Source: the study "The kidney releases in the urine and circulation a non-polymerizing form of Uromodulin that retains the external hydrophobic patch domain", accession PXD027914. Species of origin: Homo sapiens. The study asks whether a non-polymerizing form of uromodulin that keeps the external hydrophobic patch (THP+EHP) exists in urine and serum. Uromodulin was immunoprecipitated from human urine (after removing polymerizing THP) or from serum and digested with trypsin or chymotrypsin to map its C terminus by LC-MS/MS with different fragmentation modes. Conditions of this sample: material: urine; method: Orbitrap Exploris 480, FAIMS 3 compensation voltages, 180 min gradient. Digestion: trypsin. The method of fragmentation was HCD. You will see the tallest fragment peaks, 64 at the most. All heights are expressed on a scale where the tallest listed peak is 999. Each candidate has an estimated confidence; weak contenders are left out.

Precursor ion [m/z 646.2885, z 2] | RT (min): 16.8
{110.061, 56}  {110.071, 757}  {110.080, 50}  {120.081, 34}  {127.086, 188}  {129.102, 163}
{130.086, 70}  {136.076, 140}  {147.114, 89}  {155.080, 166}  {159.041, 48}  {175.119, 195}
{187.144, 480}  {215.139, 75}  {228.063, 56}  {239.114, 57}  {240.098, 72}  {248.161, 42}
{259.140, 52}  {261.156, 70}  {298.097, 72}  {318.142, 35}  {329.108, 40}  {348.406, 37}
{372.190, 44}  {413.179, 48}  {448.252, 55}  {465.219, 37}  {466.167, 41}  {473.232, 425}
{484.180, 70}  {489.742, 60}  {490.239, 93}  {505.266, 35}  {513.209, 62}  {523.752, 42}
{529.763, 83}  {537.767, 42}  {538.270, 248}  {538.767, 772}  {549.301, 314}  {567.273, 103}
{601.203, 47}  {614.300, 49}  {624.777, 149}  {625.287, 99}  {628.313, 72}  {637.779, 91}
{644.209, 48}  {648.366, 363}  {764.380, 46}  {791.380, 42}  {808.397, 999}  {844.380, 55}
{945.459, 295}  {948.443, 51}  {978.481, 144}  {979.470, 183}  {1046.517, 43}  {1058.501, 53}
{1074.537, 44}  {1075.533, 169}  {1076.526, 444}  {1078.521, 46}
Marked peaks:
Imm-H 110.07
b1 159.04
y1 175.12
b2-H2O 228.06
internal TH 239.11
y2-NH3 259.14
internal HC(cam) 298.10
b3-H2O 329.11
y4 448.25
b4-H2O 466.17
y8++ 473.23
b4 484.18
y9++ 523.75
y5 549.30
y10++ 567.27
prec-NH3++ 637.78
b5 644.21
y6 648.37
y7-NH3 791.38
y7 808.40
y8 945.46
y9 1046.52
Best match: (carb)-DSTHC(cam)VTTATR
Confidence: probable, 85%
Chemical formula: C49H82N18O21S
Bond coverage: 8 of 10
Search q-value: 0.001
Residues whose order the peaks leave open: T8-T10